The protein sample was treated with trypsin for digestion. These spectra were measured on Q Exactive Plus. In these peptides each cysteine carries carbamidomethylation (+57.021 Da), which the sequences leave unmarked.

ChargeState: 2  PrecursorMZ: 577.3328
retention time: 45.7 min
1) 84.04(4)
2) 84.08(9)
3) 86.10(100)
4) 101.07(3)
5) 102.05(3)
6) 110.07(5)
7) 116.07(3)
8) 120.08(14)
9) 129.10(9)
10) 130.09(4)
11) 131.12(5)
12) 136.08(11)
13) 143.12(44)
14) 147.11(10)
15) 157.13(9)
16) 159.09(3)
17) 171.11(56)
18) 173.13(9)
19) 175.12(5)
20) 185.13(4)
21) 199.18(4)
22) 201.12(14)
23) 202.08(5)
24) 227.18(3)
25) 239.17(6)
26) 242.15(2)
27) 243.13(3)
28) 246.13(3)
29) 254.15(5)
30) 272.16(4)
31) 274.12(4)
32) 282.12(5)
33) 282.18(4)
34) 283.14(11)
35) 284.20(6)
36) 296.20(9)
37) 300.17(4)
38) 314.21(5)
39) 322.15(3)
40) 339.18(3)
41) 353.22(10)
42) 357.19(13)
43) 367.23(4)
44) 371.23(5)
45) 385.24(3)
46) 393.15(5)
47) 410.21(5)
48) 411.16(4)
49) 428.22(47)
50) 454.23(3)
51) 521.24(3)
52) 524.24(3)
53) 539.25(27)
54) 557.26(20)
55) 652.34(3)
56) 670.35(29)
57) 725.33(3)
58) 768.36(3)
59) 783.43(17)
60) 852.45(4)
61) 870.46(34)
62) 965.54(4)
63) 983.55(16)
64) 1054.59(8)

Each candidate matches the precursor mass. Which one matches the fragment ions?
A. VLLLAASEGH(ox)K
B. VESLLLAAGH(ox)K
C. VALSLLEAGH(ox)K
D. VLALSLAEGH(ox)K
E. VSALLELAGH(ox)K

Final answer: C, VALSLLEAGH(ox)K.

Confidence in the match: 0.90
Explained peaks: {"y1": 147.11, "y2": 300.17, "y3": 357.19, "y4": 428.22, "y5": 557.26, "y6": 670.35, "y7": 783.43, "y8": 870.46, "y9": 983.55, "y10": 1054.59, "b2": 171.11, "b3": 284.20, "b4": 371.23, "y1-H2O": 129.10, "y1-NH3": 130.09, "y2-NH3": 283.14, "y3-H2O": 339.18, "y4-H2O": 410.21, "y5-H2O": 539.25, "y6-H2O": 652.34, "y8-H2O": 852.45, "y9-H2O": 965.54, "b4-H2O": 353.22, "a2": 143.12, "internal AL-CO": 157.13, "internal LS-CO": 173.13, "internal AL": 185.13, "internal LL-CO": 199.18, "internal LS": 201.12, "internal LL": 227.18, "internal LE": 243.13, "internal ALS-H2O": 254.15, "internal ALS": 272.16, "internal AGH(ox)": 282.12, "internal LSL-H2O": 296.20, "internal LSL": 314.21, "internal ALSL": 385.24, "internal EAGH(ox)": 411.16, "immonium E-H2O": 84.04, "immonium K-NH3": 84.08, "immonium L/I": 86.10, "immonium E": 102.05, "immonium H": 110.07}